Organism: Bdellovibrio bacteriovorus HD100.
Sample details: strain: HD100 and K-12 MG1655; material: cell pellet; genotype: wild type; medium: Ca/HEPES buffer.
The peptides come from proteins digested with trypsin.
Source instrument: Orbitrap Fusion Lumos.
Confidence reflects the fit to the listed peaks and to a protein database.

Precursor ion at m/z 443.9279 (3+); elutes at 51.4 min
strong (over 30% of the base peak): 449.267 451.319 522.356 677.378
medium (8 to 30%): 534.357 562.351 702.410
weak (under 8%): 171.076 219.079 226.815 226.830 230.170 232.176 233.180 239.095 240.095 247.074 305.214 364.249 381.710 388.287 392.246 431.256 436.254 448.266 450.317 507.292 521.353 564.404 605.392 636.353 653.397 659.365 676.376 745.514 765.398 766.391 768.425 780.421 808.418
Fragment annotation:
ion	m/z
y1 +K(+304.21)	451.32
y2 +A	522.36
y3 +M	653.40
y4 +D	768.43
b1 +(+304.21)-S	392.25
b2 +G	449.27
b3 +I	562.35
b4 +D	677.38
b5 +M	808.42
b2-H2O	431.26
b4-H2O	659.37
a1	364.25
a3	534.36
a5	780.42
DM-CO internal	219.08
DM internal	247.07
whole tag	305.21
Best hit: (+304.21)-SGIDMAK(+304.21)
Probability correct: 99%
Modifications: a TMTpro tag on the N-terminus and a TMTpro tag on K7
Precursor mass error: -0.0 ppm
Share of listed intensity explained: 84%
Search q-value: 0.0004
Source protein: Large ribosomal subunit protein uL18 (rplR, Q6MJ28)
Location: 70-76
Taxon: Bdellovibrio bacteriovorus
Residues whose order the peaks leave open: none